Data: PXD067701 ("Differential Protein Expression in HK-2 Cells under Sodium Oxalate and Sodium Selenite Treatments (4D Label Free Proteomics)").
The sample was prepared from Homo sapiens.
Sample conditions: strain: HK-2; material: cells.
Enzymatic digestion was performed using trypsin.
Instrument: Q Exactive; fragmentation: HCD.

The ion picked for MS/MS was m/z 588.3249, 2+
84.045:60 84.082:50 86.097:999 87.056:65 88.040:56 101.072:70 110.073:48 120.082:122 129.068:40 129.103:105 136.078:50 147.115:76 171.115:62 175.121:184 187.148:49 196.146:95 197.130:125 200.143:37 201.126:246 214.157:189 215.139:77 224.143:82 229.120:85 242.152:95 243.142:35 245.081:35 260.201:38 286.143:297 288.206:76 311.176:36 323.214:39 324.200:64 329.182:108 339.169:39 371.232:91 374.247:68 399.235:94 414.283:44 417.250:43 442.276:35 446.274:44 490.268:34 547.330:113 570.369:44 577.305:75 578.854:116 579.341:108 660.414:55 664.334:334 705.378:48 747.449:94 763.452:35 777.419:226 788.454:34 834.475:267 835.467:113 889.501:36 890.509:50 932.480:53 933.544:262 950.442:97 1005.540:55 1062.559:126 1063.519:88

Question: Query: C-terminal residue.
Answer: That is arginine (R).

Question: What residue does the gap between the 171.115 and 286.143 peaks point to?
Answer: Here the gap is 115.028, a match for aspartate (D) with its residue mass of 115.027.

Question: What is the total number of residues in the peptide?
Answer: A total of 11 residues.

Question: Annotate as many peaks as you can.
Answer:
mz,ion
86.097,L/I immonium
88.040,D immonium
171.115,b2
175.121,y1
286.143,b3
371.232,a4
399.235,b4
490.268,y4
577.305,y5
664.334,y6
777.419,y7
890.509,y8
1005.540,y9
1062.559,y10

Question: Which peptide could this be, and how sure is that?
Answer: IGDLLSSSIDR
Assignment confidence: secure, 99%